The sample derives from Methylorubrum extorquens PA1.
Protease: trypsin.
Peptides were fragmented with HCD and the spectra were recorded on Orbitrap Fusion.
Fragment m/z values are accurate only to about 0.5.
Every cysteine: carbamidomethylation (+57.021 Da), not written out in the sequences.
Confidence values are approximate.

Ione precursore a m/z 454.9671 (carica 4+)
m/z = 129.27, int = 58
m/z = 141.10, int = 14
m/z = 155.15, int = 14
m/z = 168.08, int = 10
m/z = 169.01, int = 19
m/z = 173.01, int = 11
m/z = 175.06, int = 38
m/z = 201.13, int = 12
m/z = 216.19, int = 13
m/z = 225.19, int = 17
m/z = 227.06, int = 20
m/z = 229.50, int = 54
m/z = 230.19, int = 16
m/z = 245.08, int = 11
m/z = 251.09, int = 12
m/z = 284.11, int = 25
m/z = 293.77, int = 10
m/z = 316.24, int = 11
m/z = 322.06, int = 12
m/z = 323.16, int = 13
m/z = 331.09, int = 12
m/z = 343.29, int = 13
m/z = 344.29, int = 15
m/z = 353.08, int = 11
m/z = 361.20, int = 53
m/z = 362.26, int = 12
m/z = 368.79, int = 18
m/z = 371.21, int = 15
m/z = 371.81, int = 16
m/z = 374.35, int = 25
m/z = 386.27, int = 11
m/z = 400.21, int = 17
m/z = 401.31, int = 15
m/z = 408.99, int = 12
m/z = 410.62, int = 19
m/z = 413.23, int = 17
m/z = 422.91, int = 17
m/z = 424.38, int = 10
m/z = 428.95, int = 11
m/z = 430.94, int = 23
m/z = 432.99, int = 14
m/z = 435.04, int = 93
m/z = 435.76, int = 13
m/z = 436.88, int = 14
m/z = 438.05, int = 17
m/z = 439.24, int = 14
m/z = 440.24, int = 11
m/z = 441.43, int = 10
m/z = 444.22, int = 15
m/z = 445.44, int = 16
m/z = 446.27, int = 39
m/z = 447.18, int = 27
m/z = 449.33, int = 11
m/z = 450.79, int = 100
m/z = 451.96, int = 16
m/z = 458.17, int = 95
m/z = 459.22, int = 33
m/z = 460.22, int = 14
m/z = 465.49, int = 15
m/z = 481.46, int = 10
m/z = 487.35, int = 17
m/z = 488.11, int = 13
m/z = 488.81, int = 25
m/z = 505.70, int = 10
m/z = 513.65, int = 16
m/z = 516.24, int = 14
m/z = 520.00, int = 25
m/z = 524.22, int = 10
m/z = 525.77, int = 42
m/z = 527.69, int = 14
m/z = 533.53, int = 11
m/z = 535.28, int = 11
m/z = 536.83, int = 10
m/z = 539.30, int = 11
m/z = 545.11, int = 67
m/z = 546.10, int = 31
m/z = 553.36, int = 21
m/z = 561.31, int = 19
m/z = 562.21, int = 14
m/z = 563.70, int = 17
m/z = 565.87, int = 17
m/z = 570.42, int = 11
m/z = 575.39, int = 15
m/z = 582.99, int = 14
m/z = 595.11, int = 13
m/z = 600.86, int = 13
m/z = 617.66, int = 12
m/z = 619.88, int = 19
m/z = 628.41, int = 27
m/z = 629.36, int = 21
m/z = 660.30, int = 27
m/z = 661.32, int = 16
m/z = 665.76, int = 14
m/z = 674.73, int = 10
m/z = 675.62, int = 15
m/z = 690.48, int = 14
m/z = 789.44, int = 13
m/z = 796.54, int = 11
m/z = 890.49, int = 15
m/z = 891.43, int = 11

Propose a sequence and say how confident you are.
QGGPEDKSKTEDSPWR
How sure: 0.99

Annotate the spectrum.
y1 +R = 175.06, y2 +W = 361.20, y3 +P = 458.17, y3 2+ = 229.50, y4 +S = 545.11, y5 +D = 660.30, y9 2+ = 553.36, y13 3+ = 525.77, b8 2+ = 400.21, b2-H2O = 168.08, b2-NH3 = 169.01, b4-H2O = 322.06, y2 isotope = 362.26, y3 isotope = 459.22, y4 isotope = 546.10

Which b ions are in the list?
b8.

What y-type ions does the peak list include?
y1, y2, y3, y4, y5, y9 and y13.